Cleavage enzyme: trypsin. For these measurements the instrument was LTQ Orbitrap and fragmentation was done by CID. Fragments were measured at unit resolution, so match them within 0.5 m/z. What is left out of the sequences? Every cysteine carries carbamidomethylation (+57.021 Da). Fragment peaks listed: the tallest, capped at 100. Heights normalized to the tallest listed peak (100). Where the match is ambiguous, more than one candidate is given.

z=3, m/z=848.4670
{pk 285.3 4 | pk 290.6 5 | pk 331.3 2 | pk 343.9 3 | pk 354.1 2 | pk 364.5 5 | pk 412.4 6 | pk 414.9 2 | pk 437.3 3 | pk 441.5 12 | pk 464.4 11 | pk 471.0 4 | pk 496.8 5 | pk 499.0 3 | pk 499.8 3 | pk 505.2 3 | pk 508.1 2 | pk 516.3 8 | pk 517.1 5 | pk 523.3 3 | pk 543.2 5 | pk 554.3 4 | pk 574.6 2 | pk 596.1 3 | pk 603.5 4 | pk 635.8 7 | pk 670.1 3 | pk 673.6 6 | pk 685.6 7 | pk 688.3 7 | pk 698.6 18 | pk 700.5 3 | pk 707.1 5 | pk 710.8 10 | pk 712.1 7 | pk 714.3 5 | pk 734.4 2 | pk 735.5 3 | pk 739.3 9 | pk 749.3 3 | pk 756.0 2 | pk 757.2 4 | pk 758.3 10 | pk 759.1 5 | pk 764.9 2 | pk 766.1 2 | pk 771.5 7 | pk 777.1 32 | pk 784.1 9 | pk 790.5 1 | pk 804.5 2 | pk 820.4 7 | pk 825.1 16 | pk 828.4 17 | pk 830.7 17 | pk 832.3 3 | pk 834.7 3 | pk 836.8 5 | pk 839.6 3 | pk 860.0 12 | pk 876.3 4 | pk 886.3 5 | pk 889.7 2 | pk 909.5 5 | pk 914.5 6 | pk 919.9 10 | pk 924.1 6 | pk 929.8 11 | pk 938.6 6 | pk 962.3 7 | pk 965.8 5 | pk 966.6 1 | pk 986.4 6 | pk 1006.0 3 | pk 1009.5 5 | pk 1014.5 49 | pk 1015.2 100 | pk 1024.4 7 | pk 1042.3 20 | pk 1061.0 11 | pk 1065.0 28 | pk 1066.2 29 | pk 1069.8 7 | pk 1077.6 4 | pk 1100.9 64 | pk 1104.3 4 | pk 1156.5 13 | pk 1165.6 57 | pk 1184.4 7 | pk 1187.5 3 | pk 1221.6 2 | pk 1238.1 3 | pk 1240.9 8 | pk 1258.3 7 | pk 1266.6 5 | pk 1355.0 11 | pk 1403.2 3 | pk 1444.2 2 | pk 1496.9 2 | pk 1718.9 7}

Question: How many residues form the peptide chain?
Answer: 23 residues in total.

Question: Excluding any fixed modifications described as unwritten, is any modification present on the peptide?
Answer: The answer is no.

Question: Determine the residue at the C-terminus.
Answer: That is lysine (K).

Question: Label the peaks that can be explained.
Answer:
914.5 y8
1718.9 y15
860.0 y15++
1014.5 y18++ +PVL
1065.0 y19++ +T
1100.9 y20++ +A
777.1 y21+++ +E
516.3 b5
938.6 b9
758.3 b14++
929.8 b17++ +DEV
710.8 y12++ or y19+++
1156.5 y21-H2O++ or y21-NH3++

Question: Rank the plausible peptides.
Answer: DVEATPVLLDAKDFDEVLKQLGK 98%

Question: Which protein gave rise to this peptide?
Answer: Large ribosomal subunit protein bL25 (rplY, A0A2T5IE17), residues 33 to 55.

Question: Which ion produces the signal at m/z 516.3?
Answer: It is b5 at m/z 516.3: the first 5 residues (DVEAT), charge 1+.